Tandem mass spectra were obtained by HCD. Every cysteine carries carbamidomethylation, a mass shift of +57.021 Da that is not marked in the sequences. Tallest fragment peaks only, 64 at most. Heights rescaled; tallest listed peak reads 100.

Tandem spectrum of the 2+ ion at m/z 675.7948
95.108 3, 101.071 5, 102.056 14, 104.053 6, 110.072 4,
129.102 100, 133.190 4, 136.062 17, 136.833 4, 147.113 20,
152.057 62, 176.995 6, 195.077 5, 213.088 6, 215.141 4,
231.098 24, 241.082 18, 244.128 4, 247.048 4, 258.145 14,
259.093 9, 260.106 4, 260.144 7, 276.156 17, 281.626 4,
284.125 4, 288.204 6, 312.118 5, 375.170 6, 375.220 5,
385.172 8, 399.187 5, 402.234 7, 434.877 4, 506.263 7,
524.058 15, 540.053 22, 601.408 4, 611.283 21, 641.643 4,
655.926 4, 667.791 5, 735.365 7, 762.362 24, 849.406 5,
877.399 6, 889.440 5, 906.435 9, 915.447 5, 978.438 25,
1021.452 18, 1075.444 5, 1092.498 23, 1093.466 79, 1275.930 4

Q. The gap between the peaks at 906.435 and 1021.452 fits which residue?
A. Gap: 115.017 | Match: asparagine (N) with deamidation | Residue mass: 115.027

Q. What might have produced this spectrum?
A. EEAN[Deamidated]GNTQMVEK
Posterior probability: 0.99

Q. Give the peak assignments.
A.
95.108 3 none, 101.071 5 Imm-Q, 102.056 14 a1, 104.053 6 Imm-M, 110.072 4 none,
129.102 100 y1-H2O, 133.190 4 none, 136.062 17 none, 136.833 4 none, 147.113 20 y1,
152.057 62 none, 176.995 6 none, 195.077 5 none, 213.088 6 none, 215.141 4 none,
231.098 24 a2, 241.082 18 b2-H2O, 244.128 4 none, 247.048 4 none, 258.145 14 y2-H2O,
259.093 9 b2, 260.106 4 none, 260.144 7 none, 276.156 17 y2, 281.626 4 none,
284.125 4 none, 288.204 6 none, 312.118 5 b3-H2O, 375.170 6 none, 375.220 5 y3,
385.172 8 none, 399.187 5 none, 402.234 7 none, 434.877 4 none, 506.263 7 y4,
524.058 15 none, 540.053 22 none, 601.408 4 none, 611.283 21 y11++, 641.643 4 none,
655.926 4 none, 667.791 5 none, 735.365 7 y6, 762.362 24 none, 849.406 5 y7,
877.399 6 none, 889.440 5 none, 906.435 9 y8, 915.447 5 none, 978.438 25 none,
1021.452 18 y9, 1075.444 5 b10, 1092.498 23 y10, 1093.466 79 none, 1275.930 4 none